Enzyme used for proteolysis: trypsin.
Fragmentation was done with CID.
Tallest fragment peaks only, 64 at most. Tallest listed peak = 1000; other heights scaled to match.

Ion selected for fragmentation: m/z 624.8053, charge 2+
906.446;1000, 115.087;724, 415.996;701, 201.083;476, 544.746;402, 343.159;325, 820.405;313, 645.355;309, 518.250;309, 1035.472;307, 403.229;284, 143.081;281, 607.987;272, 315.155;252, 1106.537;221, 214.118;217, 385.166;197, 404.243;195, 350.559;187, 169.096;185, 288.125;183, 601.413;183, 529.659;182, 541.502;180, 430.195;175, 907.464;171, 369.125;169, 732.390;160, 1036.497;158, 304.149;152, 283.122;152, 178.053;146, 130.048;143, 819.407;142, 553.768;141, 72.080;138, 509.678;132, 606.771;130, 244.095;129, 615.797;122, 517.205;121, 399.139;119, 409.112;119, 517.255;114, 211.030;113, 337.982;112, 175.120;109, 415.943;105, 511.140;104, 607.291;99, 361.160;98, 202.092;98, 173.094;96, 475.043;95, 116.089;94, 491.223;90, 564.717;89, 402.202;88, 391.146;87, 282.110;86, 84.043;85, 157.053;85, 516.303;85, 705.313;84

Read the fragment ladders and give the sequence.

Neutral precursor mass: 1247.596 Da, from m/z 624.8053 at charge 2+.

Take water plus a proton (19.018) as the start and read the y series from the C-terminus:
y1 175.120: +156.102 = R
y3 403.229: +228.109 = a gap, perhaps D + L/I, or E + V, or M + P
y5 645.355: +242.126 = a gap, perhaps E + L/I, or K + N
y6 732.390: +87.035 = S
y7 819.407: +87.017 = S
y8 906.446: +87.039 = S
y10 1106.537: +200.091 = a gap, perhaps A + E
Beyond the last y ion, up to the whole peptide (MH+): 142.07 = a gap consistent with A + A

Start at 1.007 (a proton) and follow the b series from the N-terminus:
b2 143.081: +142.074 = a gap consistent with A + A
b3 214.118: +71.037 = A
b4 343.159: +129.041 = E
b5 430.195: +87.036 = S

Putting the steps together: <gap 142.074>AESSS<gap 242.126><gap 228.109>R. This is not a full sequence.

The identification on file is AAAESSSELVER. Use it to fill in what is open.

142.074 Da is AA, whose residues add up to 142.074.
242.126 Da is EL, whose residues add up to 242.127.
228.109 Da is VE, whose residues add up to 228.111.
The peptide's calculated mass is 1247.599 Da.

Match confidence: 0.99
Ions assigned: V immonium = 72.080; E-H2O immonium = 84.043; a2+ = 115.087; a2+ M+1 = 116.089; b2+ = 143.081; y1+ = 175.120; b3+ = 214.118; b4+ = 343.159; ESSS internal = 391.146; y3+ = 403.229; b5+ = 430.195; y9++ = 518.250; y10++ = 553.768; p-H2O++ = 615.797; y5+ = 645.355; y6+ = 732.390; y7+ = 819.407; y8+ = 906.446; y10+ = 1106.537